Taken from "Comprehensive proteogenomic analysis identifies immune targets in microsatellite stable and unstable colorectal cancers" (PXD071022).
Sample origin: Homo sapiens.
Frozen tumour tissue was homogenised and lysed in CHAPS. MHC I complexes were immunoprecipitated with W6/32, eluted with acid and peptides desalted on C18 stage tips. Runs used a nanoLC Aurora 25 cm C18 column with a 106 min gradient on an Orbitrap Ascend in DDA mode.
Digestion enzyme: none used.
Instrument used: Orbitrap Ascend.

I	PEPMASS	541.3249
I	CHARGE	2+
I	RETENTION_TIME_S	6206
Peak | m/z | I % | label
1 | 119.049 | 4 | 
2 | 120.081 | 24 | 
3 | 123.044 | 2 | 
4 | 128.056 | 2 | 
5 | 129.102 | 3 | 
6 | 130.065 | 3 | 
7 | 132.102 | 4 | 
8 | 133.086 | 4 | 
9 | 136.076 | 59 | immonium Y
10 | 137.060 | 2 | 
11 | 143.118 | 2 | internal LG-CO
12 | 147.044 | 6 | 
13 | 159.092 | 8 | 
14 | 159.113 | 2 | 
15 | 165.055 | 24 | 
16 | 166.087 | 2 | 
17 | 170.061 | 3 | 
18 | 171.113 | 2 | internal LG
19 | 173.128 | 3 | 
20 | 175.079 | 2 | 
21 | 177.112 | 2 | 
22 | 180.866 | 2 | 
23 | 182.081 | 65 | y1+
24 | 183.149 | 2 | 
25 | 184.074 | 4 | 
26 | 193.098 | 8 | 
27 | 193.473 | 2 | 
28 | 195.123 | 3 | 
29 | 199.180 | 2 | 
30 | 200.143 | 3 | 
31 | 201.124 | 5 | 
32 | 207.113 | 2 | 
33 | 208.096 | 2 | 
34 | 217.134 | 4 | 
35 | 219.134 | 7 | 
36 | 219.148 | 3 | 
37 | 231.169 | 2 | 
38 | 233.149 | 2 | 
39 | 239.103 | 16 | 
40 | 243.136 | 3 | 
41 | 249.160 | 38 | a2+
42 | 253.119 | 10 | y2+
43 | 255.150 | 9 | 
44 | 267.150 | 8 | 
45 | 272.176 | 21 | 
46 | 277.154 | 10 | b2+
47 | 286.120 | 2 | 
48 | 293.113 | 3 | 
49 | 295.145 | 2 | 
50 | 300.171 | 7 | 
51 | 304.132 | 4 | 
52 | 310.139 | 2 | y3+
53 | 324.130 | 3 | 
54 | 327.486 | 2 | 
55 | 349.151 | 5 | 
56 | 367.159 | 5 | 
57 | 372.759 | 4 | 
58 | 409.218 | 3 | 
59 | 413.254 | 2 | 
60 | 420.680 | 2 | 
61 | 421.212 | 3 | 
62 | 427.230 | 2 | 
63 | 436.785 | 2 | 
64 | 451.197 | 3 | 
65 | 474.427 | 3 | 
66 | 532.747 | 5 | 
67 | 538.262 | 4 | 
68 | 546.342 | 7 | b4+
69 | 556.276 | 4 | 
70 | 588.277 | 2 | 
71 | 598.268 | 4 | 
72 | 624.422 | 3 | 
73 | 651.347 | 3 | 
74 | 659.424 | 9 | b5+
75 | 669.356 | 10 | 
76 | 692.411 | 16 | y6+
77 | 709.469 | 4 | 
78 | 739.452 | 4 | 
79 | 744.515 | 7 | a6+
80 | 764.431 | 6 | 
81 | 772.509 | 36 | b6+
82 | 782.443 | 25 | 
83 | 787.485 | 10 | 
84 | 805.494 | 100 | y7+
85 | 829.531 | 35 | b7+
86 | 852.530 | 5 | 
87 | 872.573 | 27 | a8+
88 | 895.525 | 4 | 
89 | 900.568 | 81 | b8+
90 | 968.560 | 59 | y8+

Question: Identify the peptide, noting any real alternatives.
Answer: IYIRLLGAY (prob. 99%)
Likely co-fragmented peptide: WLLIEGHTI [z=2] - y1+ 132.102, y2+ 233.149, b2+ 300.171, b3+ 413.254, y4+ 427.230, y5+ 556.276, y6+ 669.356, y7+ 782.443, y8+ 895.525